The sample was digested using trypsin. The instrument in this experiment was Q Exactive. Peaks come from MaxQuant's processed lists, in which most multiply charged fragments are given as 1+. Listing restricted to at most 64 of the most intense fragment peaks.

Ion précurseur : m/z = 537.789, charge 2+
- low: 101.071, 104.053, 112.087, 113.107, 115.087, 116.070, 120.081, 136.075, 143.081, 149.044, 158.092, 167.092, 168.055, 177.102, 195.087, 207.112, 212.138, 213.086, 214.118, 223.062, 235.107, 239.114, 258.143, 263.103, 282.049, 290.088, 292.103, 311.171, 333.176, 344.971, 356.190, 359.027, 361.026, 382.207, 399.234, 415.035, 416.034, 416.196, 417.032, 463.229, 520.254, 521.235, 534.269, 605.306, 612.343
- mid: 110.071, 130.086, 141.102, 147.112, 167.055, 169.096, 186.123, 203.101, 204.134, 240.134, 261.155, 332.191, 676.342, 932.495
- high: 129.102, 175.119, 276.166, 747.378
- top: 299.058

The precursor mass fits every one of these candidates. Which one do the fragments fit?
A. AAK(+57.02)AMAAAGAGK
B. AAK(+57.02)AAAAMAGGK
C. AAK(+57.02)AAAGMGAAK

Option B, AAK(+57.02)AAAAMAGGK. How many b and y ions match? 8 for A, 13 for B and 8 for C.

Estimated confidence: strong
Assigned peaks: y1-H2O at 129.102, y9 at 747.378, y2-H2O at 186.123, y3 at 261.155, y1 at 147.112, y10 at 932.495, y8 at 676.342, y4 at 332.191, y2 at 204.134, y1-NH3 at 130.086, a2 at 115.087, b3-NH3 at 311.171, y7 at 605.306, y6 at 534.269, b4-NH3 at 382.207, b2 at 143.081, b7 at 612.343, b4 at 399.234, y5 at 463.229, imm M at 104.053, int. AAA at 214.118